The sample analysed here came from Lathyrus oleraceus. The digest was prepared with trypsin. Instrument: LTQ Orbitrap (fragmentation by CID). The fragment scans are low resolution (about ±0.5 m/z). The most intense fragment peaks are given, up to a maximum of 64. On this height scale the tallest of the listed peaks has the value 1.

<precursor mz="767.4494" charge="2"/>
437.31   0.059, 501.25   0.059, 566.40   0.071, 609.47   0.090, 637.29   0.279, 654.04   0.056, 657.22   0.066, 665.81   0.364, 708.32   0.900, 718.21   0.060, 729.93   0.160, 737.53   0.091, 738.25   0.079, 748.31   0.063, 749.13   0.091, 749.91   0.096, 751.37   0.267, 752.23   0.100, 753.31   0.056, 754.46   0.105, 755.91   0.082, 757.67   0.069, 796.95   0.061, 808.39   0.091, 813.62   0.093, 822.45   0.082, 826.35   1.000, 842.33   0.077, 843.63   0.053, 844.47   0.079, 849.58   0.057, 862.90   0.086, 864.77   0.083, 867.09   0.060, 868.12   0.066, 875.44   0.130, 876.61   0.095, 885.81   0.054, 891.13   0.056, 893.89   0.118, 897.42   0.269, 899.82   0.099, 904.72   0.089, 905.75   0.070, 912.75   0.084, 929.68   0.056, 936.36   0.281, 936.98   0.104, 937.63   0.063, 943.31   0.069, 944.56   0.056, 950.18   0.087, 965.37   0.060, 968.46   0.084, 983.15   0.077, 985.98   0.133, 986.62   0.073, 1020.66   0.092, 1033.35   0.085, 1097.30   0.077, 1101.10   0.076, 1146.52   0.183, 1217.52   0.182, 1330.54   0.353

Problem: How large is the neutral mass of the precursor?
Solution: First m/z − 1.00728, then × 2: 1532.884 Da.

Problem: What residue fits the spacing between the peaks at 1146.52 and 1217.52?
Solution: Observed difference: 71.00. Matching residue: alanine (A). Residue mass: 71.04.

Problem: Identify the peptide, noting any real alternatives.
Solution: IIPLEAAPVELAIQG 0.99

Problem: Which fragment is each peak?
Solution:
ion	m/z
b4	437.31
y5	501.25
b6	637.29
b7	708.32
y8-H2O	808.39
y8	826.35
y9	897.42
y10	968.46
b10	1033.35
b11	1146.52
b12	1217.52
b13	1330.54

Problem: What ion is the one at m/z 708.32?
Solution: m/z 708.32 = b7; the first 7 residues (IIPLEAA), charge 1+.

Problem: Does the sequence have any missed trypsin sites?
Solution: Zero.